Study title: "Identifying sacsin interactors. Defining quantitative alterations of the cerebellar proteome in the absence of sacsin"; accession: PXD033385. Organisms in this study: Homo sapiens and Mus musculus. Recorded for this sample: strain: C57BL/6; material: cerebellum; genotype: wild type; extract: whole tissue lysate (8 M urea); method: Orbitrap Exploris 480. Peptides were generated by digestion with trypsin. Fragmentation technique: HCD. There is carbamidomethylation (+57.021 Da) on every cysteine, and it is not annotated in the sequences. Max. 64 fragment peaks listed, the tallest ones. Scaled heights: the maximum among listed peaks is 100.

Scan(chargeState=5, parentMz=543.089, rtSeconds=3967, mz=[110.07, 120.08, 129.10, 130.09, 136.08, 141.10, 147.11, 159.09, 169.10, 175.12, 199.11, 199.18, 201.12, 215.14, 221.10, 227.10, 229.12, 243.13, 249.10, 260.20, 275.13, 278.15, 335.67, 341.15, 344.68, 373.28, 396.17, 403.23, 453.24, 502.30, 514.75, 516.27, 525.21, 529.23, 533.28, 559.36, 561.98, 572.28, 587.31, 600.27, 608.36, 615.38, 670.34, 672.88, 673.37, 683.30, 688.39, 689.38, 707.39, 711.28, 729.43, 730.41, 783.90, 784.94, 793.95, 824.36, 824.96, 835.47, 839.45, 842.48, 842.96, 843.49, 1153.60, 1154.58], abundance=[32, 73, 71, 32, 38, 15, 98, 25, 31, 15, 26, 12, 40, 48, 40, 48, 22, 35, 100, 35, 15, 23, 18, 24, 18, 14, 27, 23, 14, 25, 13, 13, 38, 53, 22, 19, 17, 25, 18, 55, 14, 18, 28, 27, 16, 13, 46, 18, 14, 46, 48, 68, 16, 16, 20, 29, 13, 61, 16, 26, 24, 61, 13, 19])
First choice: HHLGAATPENPEIELLRLELAEMK, 90%
Mods: none; Elemental formula: C119H195N33O37S; Monoisotopic mass: 2710.4112 Da; Bond coverage: 11 of 23; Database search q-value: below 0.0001; Observed mass: 2710.409 Da; Residues the ladder does not order: L3-A5, P8-N10, L15-E22
Peak assignments: 147.11 -> y1, 129.10 -> y1-18, 729.43 -> y12^2+, 110.07 -> imm(H), 130.09 -> y1-17, 670.34 -> b7-18, 672.88 -> y11^2+, 842.48 -> y14^2+, 341.15 -> internal-PEN, 278.15 -> y2, 793.95 -> y13^2+, 335.67 -> b7-18^2+, 344.68 -> b7^2+, 587.31 -> b6, 561.98 -> y14^3+, 784.94 -> y13-18^2+, 275.13 -> b2, 608.36 -> y10^2+, 1153.60 -> y21-18^2+, 516.27 -> b5, 514.75 -> b10^2+